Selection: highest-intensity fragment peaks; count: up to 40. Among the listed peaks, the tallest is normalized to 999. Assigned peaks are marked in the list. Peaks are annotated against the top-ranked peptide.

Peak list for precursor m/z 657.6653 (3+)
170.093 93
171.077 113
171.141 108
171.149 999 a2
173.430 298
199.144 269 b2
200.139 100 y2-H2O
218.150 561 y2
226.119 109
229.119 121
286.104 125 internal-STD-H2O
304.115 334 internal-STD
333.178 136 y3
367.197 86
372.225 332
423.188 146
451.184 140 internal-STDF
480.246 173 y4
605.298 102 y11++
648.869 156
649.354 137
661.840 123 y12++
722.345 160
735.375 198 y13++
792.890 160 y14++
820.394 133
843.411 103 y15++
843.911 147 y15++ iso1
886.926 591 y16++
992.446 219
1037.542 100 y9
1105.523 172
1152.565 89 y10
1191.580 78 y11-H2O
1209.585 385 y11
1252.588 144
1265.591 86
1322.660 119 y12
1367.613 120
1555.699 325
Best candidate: VVSTDFIGDNRSSIFDAK
ID confidence: almost certain, 99%
Modified residues: none | Chemical formula: C86H135N23O30 | Calculated mass: 1969.9745 Da | Share of listed intensity explained: 62% | From protein: Glyceraldehyde-3-phosphate dehydrogenase (A3FMH0) | Species: Beta vulgaris | Peptide ends: one end was not made by the enzyme

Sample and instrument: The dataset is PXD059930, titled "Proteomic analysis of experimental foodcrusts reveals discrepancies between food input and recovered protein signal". Enzymatic digestion was performed using trypsin. Mass spectrometer: Orbitrap Fusion. Fragmentation method: HCD.